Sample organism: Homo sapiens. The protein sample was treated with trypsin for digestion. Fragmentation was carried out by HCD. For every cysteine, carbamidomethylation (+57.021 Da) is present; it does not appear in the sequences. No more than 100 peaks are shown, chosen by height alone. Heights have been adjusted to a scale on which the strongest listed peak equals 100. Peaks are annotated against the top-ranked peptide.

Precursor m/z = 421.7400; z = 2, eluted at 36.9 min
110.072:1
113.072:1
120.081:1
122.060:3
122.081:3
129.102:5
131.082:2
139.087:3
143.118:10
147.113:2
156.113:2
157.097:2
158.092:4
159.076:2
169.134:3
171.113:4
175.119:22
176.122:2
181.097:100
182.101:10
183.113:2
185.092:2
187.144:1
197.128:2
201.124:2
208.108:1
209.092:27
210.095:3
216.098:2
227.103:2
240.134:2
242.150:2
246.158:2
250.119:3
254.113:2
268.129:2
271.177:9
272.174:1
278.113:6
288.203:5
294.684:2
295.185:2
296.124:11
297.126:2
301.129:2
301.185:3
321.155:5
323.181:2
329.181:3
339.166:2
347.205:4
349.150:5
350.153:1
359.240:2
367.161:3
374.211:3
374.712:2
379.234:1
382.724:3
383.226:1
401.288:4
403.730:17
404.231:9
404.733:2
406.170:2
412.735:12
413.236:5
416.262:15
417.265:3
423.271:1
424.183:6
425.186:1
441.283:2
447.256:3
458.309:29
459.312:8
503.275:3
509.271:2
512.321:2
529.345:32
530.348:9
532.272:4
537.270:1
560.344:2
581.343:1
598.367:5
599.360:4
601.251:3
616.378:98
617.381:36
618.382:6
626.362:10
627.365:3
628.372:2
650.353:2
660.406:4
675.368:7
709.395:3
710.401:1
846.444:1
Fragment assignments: 175.12: y1 +R, 288.20: y2 +L, 401.29: y3 +I, 458.31: y4 +G, 529.35: y5 +A, 616.38: y6 +S, 227.10: b2 +[Acetyl]-SP, 158.09: y1-NH3, 271.18: y2-NH3, 441.28: y4-NH3, 512.32: y5-NH3, 598.37: y6-H2O, 209.09: b2-H2O, 296.12: b3-H2O, 367.16: b4-H2O, 424.18: b5-H2O, 537.27: b6-H2O, 650.35: b7-H2O, 412.74: parent-H2O++, 131.08: int SA-CO, 143.12: int GI-CO, 157.10: int PS-CO, 159.08: int SA, 171.11: int GI, 185.09: int PS, 216.10: int SAG, 242.15: int AGI, 329.18: int SAGI, 176.12: y1 iso1, 210.10: b2-H2O iso1, 297.13: b3-H2O iso1, 413.24: parent-H2O++ iso1, 425.19: b5-H2O iso1, 459.31: y4 iso1, 530.35: y5 iso1, 617.38: y6 iso1, 618.38: y6 iso2
Suggested sequence: [Acetyl]-SPSAGILR
Estimated confidence: 99%
Not ruled out: none in contention
Chemical formula: C36H63N11O12 | Monoisotopic mass: 841.4658 Da | Intensity explained: 55% | Bonds covered: 6 of 7 | From protein: Cell division cycle-associated protein 3 (CDCA3, Q99618) | Protein positions: 29-36 | Taxon: Homo sapiens | Precursor neutral mass: 841.465 Da | Order not fixed by the main ion series: S1-P2